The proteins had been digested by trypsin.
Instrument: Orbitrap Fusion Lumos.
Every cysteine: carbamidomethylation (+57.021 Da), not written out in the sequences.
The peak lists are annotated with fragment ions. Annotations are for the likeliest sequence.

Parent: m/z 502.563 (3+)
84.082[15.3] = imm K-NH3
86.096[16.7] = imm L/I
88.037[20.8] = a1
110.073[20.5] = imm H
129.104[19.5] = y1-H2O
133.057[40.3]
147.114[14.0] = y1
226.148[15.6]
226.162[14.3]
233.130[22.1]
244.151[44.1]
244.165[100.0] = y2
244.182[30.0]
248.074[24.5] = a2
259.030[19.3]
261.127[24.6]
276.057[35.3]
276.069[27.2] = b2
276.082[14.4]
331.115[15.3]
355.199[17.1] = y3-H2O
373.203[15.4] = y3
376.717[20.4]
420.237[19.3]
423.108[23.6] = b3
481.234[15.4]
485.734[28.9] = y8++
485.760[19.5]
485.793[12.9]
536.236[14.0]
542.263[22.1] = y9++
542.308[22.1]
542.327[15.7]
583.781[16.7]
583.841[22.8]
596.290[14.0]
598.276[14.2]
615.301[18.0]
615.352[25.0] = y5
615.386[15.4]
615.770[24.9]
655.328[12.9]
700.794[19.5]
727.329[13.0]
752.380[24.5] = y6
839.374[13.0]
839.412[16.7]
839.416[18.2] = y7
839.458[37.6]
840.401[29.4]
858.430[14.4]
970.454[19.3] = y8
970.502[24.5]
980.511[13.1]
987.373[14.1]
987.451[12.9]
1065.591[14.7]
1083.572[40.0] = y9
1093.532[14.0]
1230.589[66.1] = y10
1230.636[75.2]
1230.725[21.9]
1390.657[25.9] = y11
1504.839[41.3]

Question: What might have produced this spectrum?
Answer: {"DCM[+15.9949]LMSHLEEPK": "99%"}

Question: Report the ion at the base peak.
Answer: m/z: 244.165 | Ion: y2 | Description: the last 2 residues (PK), charge 1+

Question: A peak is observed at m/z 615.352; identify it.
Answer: mz=615.352; ion=y5; description=the last 5 residues (LEEPK), charge 1+